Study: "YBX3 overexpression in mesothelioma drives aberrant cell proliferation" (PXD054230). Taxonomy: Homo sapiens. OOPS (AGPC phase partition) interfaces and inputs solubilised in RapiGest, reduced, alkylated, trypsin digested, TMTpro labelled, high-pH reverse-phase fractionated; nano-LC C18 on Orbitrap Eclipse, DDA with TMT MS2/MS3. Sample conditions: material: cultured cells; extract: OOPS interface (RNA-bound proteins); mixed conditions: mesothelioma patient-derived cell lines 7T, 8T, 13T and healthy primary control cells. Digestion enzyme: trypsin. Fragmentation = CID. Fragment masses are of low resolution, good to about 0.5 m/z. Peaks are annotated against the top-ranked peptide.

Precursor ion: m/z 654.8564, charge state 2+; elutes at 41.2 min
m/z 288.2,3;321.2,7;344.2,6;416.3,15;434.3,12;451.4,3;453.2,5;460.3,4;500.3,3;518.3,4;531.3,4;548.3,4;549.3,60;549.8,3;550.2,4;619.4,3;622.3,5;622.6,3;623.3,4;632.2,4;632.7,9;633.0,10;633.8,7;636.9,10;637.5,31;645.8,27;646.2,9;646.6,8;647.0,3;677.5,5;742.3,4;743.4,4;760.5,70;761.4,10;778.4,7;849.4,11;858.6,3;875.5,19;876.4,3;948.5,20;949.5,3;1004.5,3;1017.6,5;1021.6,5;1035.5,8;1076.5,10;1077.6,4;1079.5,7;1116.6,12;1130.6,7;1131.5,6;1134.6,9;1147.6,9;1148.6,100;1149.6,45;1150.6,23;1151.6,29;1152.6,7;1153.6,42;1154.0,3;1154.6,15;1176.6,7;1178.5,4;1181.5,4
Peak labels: 460.3 (y4+), 760.5 (y7+), 875.5 (y8+), 434.3 (b1+), 549.3 (b2+), 677.5 (b3+), 778.4 (b4+), 849.4 (b5+), 948.5 (b6+), 1035.5 (b7+), 1134.6 (b8+), 344.2 (y3-NH3+), 742.3 (y7-H2O+), 743.4 (y7-NH3+), 1017.6 (b7-H2O+), 1116.6 (b8-H2O+), 645.8 (precursor-H2O++), 761.4 (y7+ 13C), 876.4 (y8+ 13C), 949.5 (b6+ 13C)
Candidates, best first:
1) [+304.2071]-EDQTAVSVR (99%)
Mods: a TMTpro tag on the N-terminus; Calculated monoisotopic mass: 1307.7006 Da; Error: -1.8 ppm; Share of listed intensity explained: 38%; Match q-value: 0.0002; Source protein: Microtubule-actin cross-linking factor 1, isoforms 1/2/3/4/5 (MACF1, Q9UPN3); Protein positions: 2120-2128; Taxon: Homo sapiens